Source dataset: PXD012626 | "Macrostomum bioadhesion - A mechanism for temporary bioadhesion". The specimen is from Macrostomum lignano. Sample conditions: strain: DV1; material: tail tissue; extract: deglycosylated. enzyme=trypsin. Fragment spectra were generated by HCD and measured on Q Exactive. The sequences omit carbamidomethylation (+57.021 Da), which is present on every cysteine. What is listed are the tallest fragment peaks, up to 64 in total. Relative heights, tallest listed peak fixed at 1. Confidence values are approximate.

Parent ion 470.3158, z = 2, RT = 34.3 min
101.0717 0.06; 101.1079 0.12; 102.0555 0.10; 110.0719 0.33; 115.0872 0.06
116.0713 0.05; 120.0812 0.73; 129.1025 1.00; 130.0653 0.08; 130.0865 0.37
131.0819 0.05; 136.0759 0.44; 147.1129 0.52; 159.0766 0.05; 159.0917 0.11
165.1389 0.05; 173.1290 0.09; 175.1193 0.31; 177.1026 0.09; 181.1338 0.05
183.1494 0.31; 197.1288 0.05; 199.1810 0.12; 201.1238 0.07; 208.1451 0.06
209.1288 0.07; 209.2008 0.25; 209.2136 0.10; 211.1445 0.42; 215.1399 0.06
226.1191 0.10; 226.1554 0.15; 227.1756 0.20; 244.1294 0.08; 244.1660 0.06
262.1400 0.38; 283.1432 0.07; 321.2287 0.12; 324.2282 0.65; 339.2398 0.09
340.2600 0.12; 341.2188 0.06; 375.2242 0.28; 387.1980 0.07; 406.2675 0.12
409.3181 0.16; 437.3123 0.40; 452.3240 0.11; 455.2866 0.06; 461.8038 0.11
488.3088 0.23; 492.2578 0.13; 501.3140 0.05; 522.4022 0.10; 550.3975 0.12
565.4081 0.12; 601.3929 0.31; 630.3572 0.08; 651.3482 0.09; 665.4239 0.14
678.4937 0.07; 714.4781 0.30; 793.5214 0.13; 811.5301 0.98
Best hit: KPLLLLDK
Confidence: 99%
Modified residues: none
Mass error: +0.6 ppm
Matched intensity: 58%
Cleavages seen: 7 of 7
Measured neutral mass: 938.617 Da
Annotation:
101.11  a(1)
129.10  y(1)-H2O
130.09  y(1)-NH3
147.11  y(1)
208.15  b(2)-H2O
209.13  b(2)-NH3
226.16  b(2)
244.13  y(2)-H2O
262.14  y(2)
321.23  b(3)-H2O
324.23  internal-PLL
339.24  b(3)
340.26  internal-LLL
375.22  y(3)
406.27  y(7) 2+
437.31  internal-PLLL
452.32  b(4)
455.29  internal-LLLD
461.80  p-NH3 2+
488.31  y(4)
550.40  internal-PLLLL
565.41  b(5)
601.39  y(5)
665.42  internal-PLLLLD
678.49  b(6)
714.48  y(6)
793.52  b(7)
811.53  y(7)